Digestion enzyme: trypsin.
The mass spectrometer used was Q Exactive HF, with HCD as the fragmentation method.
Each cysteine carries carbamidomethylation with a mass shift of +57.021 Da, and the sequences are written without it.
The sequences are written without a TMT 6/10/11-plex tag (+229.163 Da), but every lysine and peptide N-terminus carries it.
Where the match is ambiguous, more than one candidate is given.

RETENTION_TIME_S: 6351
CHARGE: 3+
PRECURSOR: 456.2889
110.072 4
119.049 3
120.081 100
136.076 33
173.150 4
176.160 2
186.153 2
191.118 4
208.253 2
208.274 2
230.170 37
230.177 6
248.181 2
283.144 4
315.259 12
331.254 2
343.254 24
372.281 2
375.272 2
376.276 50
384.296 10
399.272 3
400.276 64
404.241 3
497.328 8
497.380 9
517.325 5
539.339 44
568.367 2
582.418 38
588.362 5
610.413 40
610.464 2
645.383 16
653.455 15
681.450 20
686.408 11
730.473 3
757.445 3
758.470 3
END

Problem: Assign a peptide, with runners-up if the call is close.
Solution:
  LGPLAFYK (0.99)

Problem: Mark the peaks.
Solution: imm F 120.081 | b2 400.276 | y1 376.276 | y2 539.339 | b4 610.413 | a4 582.418 | cleaved tag 230.170 | imm Y 136.076 | b1 343.254 | b5 681.450 | a5 653.455 | a1 315.259 | y3 686.408 | b3 497.328 | y4 757.445 | a2 372.281

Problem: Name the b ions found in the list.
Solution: b1, b2, b3, b4 and b5.

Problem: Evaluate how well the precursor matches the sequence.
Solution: The computed m/z is 456.2881; the error is therefore +1.7 ppm.

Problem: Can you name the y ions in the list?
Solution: y1, y2, y3 and y4.

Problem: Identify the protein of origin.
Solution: Mitochondrial dicarboxylate carrier (SLC25A10, Q9UBX3), residues 247 to 254.